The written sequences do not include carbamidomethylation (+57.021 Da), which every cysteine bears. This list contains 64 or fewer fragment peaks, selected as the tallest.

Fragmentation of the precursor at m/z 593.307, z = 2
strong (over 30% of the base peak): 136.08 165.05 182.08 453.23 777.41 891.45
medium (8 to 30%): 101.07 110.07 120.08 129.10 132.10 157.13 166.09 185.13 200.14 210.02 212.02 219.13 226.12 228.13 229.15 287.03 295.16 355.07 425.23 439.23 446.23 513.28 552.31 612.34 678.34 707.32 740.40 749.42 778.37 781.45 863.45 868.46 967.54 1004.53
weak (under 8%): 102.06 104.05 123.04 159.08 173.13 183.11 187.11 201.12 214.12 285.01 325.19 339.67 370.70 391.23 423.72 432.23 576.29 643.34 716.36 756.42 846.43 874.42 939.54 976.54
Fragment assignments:
182.08  y1
295.16  y2
185.13  b2
453.23  b4
678.34  b6
339.67  b6^2+
777.41  b7
891.45  b8
446.23  b8^2+
1004.53  b9
716.36  y6-NH3
874.42  b8-NH3
157.13  a2
425.23  a4
863.45  a8
976.54  a9
200.14  internal QV-CO
214.12  internal VN
226.12  internal PQ
228.13  internal QV
325.19  internal PQV
439.23  internal PQVN
552.31  internal PQVNI
101.07  immonium Q
104.05  immonium M
110.07  immonium H
136.08  immonium Y
Proposed peptides:
1) IAMHPQVNIY | 99%
Molecular formula: C54H84N14O14S | Cleavages seen: 6 of 9 | Source protein: Fascin (FSCN1, Q16658) | Residues: 136-145 | Species: Homo sapiens | Measured neutral mass: 1184.599 Da | Specificity: one end was not made by the enzyme | Order not fixed by the main ion series: I1-A2, M3-H4, P5-Q6

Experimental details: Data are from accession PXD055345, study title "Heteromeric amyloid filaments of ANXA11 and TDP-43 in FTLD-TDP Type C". Species: Homo sapiens. Experimental condition: material: prefrontal cortex, sarkosyl-insoluble filament extract; clinical group: FTLD-TDP type C; extract: sarkosyl-insoluble, chymotrypsin digest; fraction: 2. The sample was digested using chymotrypsin. Setup: Q Exactive Plus, HCD.